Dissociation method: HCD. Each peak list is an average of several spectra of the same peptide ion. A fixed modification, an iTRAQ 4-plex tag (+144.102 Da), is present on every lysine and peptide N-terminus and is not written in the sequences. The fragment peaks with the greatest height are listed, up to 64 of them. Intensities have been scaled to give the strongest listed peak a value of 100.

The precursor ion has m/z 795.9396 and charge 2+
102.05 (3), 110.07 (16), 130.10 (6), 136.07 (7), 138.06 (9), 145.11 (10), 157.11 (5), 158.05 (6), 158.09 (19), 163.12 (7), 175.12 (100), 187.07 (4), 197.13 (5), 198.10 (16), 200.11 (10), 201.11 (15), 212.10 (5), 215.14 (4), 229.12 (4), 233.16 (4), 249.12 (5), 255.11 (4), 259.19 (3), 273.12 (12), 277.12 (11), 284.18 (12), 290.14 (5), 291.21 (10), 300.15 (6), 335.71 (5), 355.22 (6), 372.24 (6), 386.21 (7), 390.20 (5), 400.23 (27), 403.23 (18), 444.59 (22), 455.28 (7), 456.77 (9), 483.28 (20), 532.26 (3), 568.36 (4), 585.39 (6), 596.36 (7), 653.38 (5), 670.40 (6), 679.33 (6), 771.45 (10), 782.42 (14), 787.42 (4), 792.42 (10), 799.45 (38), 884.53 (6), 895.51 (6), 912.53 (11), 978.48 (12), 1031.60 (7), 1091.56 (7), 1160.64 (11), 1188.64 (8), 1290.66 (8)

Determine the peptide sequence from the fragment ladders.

The neutral mass calculated from the precursor m/z 795.9396 and charge 2+ is 1589.865 Da.

y series, read from the C-terminus, starting from water plus a proton (19.018):
y1 175.12: +156.10 = R
y2 290.14: +115.02 = D
y3 403.23: +113.09 = L/I
y4 532.26: +129.03 = E
y5 679.33: +147.07 = F
y6 792.42: +113.09 = L/I
y? 978.48: +186.06 = a gap that fits W, or A + D, or E + G (order open)
y? 1091.56: +113.08 = L/I
y? 1290.66: +199.10 = a gap that fits A + Q (order open)
Spacing between the final y ion and MH+: 300.21 = R with the terminal +144.10

b-ion series, N-terminus onward, starting at 1.007 (a proton):
b2 372.24: +371.23 = a gap that fits A + R, or L/I + N, or Q + V, after taking off the terminal +144.10 (order open)
b? 670.40: +298.16 = an open gap
b? 799.45: +129.05 = E
b? 912.53: +113.08 = L/I
b? 1188.64: +276.11 = a gap that fits E + F (order open)
Remaining mass between the last b ion and MH+ - H2O: 384.22 = an open gap

Joining the ladders at b 372.24 and y 1290.66: 71.02 = A
Joining the ladders at b 372.24 and y 1091.56: 128.08 = Q
Joining the ladders at b 670.40 and y 978.48: 57.00 = G

Match = RAQLGEIFELDR, mass (calc.) = 1589.865 Da. The mass differences alone cannot distinguish L from I.

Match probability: 99%
Peaks accounted for:
y1: 175.12
y2: 290.14
y3: 403.23
y4: 532.26
y5: 679.33
y6: 792.42
y8: 978.48
y9: 1091.56
y11: 1290.66
b2: 372.24
b5: 670.40
b6: 799.45
b6^2: 400.23
b7: 912.53
b7^2: 456.77
b9: 1188.64
y1-18: 157.11
y1-17: 158.09
y2-17: 273.12
b2-17: 355.22
b3-17: 483.28
b4-17: 596.36
b5-17: 653.38
b6-17: 782.42
b7-17: 895.51
a6: 771.45
a7: 884.53
a9: 1160.64
p-17^2: 787.42
int. GE: 187.07
int. LD: 229.12
int. FE-28: 249.12
int. FE: 277.12
int. LGE: 300.15
int. EIF: 390.20
imm E: 102.05
tag ion: 145.11